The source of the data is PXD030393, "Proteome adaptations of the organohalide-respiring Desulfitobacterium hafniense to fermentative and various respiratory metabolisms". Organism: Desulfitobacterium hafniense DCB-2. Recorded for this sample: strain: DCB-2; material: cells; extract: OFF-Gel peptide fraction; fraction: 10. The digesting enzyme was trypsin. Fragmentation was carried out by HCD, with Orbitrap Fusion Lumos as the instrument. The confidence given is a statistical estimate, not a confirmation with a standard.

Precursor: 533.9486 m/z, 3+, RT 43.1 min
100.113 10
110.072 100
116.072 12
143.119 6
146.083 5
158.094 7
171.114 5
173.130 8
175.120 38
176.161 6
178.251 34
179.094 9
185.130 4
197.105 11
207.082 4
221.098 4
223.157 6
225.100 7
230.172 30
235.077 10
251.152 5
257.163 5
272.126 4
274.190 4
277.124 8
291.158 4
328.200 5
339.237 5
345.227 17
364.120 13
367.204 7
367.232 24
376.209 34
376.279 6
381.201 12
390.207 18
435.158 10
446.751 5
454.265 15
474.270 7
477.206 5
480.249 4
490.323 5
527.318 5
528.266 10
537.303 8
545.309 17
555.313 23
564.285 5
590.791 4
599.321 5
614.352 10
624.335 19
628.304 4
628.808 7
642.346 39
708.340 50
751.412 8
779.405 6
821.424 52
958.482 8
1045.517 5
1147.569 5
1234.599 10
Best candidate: [TMT6plex]-HSTSHLM[Dioxidation]AEAVR (90%)
Mods: a TMT 6/10/11-plex tag on the N-terminus and dioxidation on M7
Molecular formula: C63[13C]4H111N20[15N]O22S
Calculated mass: 1598.8038 Da
Error: +12.6 ppm
Explained intensity: 78%
Cleavages seen: 11 of 11
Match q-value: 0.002
Taxon: Desulfitobacterium hafniense
Observed mass: 1598.824 Da
Order not fixed by the main ion series: none
What each peak is: 110.07 is immonium H, 143.12 is internal-AV-CO, 158.09 is y1-NH3, 171.11 is internal-AV, 175.12 is y1, 197.11 is internal-SH-CO, 207.08 is internal-M[Dioxidation]A-CO, 223.16 is internal-HL-CO, 225.10 is internal-SH, 230.17 is intact tag, 235.08 is internal-M[Dioxidation]A, 251.15 is internal-HL, 257.16 is y2-NH3, 272.13 is internal-AEA, 274.19 is y2, 277.12 is internal-LM[Dioxidation], 328.20 is y3-NH3, 339.24 is a1, 345.23 is y3, 364.12 is internal-M[Dioxidation]AE, 367.23 is b1, 381.20 is b5-H2O++, 390.21 is b5++, 435.16 is internal-M[Dioxidation]AEA, 446.75 is b6++, 454.27 is b2, 474.27 is y4, 477.21 is internal-LM[Dioxidation]AE, 527.32 is a3, 528.27 is b7++, 537.30 is b3-H2O, 545.31 is y5, 555.31 is b3, 614.35 is a4, 624.34 is b4-H2O, 628.30 is b9++, 642.35 is b4, 708.34 is y6, 751.41 is a5, 779.41 is b5, 821.42 is y7, 958.48 is y8, 1045.52 is y9